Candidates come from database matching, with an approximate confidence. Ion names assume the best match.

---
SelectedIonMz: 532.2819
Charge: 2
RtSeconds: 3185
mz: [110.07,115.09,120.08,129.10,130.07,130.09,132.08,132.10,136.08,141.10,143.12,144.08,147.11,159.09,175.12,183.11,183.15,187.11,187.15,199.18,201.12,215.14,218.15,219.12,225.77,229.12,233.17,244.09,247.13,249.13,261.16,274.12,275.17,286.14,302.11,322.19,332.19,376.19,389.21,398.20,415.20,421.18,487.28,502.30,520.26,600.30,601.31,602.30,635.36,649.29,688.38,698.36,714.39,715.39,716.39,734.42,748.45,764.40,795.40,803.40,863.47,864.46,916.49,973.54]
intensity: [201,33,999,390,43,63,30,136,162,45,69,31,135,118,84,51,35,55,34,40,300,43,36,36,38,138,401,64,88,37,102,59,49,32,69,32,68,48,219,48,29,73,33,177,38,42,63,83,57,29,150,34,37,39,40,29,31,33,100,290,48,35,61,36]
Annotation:
120.08  imm. F
129.10  y1-H2O
130.09  y1-NH3
147.11  y1
159.09  imm. W
201.12  y2-NH3
218.15  y2
229.12  internal LD
233.17  a2
261.16  b2
274.12  internal DW-CO
275.17  y3
302.11  internal DW
332.19  y4
376.19  b3
389.21  y5
415.20  internal LDW
502.30  y6
688.38  y7
803.40  y8
916.49  y9
Likeliest peptide: FLDWLGGGAK
Certainty: very strong
PTMs: none
Elemental formula: C51H74N12O13
Precursor error: -0.5 ppm
Intensity explained: 62%
Bond coverage: 9 of 9
Measured neutral mass: 1062.549 Da

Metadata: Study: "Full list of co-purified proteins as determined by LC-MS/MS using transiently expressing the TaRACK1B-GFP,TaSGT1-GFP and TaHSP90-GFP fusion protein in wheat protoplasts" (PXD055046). The sample comes from Triticum aestivum. GFP-tagged wheat proteins TaRACK1B, TaSGT1 and TaHSP90 were transiently expressed in wheat protoplasts and immunoprecipitated to identify their co-purifying interacting proteins by LC-MS/MS. Each run holds the pull-down of one bait protein. Proteins were subjected to digestion with trypsin. Frag. method: HCD.